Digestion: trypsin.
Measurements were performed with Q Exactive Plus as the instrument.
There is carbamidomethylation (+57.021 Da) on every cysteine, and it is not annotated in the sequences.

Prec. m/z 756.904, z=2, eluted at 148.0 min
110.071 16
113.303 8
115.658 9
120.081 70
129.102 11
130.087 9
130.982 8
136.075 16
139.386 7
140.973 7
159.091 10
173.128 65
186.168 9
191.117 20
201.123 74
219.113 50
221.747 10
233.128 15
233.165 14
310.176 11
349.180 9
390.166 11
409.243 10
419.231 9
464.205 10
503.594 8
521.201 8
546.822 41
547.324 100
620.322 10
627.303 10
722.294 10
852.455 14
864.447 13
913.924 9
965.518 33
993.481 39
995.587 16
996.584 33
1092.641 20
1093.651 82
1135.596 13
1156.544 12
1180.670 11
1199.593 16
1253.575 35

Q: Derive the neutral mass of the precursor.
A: 1511.793 Da [(m/z − 1.00728) × 2].

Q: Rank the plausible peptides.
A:
#1 SLLSM(ox)LSDLQVYK - near certain, 99%

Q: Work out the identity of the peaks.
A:
201.123	b2
173.128	a2
965.518	y8
136.075	Y immonium
1199.593	y10
852.455	y7
1135.596	y10-CH4SO
310.176	y2
129.102	y1-H2O
409.243	y3
130.087	y1-NH3

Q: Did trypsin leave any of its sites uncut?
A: The peptide contains none.

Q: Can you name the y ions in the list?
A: y2, y3, y7, y8 and y10.

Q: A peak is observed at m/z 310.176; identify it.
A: The signal at m/z 310.176 is annotated y2: the last 2 residues (YK), charge 1+.